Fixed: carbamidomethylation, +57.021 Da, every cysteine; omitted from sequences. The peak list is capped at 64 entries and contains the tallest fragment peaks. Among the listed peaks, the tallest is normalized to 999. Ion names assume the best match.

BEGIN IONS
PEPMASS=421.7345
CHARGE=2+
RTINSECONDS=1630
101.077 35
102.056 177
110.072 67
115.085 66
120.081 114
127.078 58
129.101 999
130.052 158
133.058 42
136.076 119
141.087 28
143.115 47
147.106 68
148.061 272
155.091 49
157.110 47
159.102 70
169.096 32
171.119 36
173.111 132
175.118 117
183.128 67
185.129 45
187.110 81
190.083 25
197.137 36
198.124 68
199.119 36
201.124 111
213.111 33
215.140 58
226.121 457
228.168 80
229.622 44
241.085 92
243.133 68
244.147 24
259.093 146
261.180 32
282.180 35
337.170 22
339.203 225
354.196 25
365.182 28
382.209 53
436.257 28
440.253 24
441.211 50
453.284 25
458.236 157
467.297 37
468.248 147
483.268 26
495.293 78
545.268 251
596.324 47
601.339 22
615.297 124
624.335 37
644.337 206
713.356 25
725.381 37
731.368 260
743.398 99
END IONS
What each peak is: 102.06 -> E immonium, 130.05 -> y1-H2O, 148.06 -> y1, 228.17 -> b2, 259.09 -> y2-H2O, 339.20 -> b6-H2O++, 436.26 -> b4-NH3, 453.28 -> b4, 615.30 -> y5, 725.38 -> y6-H2O, 743.40 -> y6
Best hit: VKPQLEE
P(correct): 90%
Formula: C37H63N9O13 | Precursor mass error: -0.1 ppm | Intensity explained: 22% | Backbone bonds with an ion: 4 of 6 | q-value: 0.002 | Protein match: Cystatin-A (CSTA, P01040) | Protein's organism: Homo sapiens | Precursor neutral mass: 841.454 Da | Termini: one end was not made by the enzyme

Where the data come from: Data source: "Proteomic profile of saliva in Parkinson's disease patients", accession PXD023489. The biological material was derived from Homo sapiens. Sample details: material: saliva. Protease used: trypsin. The measurements were made on Q Exactive.